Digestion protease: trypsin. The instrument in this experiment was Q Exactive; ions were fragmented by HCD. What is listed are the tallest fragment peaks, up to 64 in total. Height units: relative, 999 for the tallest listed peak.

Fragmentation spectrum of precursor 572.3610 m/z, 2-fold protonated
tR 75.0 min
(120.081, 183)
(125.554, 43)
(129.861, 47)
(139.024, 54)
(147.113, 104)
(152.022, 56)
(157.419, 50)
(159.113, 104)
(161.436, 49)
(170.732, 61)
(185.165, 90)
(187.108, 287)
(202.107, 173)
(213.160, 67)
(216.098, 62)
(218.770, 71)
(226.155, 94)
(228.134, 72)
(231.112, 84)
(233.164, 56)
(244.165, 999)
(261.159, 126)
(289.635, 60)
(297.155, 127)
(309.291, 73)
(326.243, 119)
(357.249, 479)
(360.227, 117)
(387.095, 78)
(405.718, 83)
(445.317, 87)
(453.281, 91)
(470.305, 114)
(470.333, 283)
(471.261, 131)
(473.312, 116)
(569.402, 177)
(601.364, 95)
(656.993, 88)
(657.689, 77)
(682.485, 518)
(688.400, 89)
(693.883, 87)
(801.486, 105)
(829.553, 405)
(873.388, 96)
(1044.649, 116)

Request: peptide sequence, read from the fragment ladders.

A precursor at m/z 572.3610 with charge 2+ means a neutral mass of 1142.707 Da.

The y-ion series, read from the C-terminus, with a start of 19.018 (water plus a proton):
y1 147.113: +128.095 = K
y2 244.165: +97.052 = P
y3 357.249: +113.084 = L/I
y4 470.333: +113.084 = L/I
y5 569.402: +99.069 = V
y6 682.485: +113.083 = L/I
y7 829.553: +147.068 = F
y9 1044.649: +215.096 = a gap that fits N + T, or Q + S (order open)
The last y ion falls 99.07 short of MH+, which corresponds to V

These steps get as far as V(215.096 Da)FLVLLPK, leaving the gaps open. L = Leu or Ile.

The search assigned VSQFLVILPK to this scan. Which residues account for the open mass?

SQ accounts for the 215.096 gap (calc. 215.091).
Total: 1142.706 Da calculated, 1142.707 Da from the precursor.

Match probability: 99%
Ion assignments: y2 244.17, y6 682.49, y3 357.25, y7 829.55, b2 187.11, y4 470.33, immonium F 120.08, y5 569.40, b3-18 297.16, internal-FL 261.16, internal-LVI 326.24, internal-FLV 360.23, internal-FLVI 473.31, y9 1044.65, y1 147.11, a2 159.11, y2-18 226.16, internal-LV-28 185.17, internal-LV 213.16, internal-SQ 216.10, internal-FL-28 233.16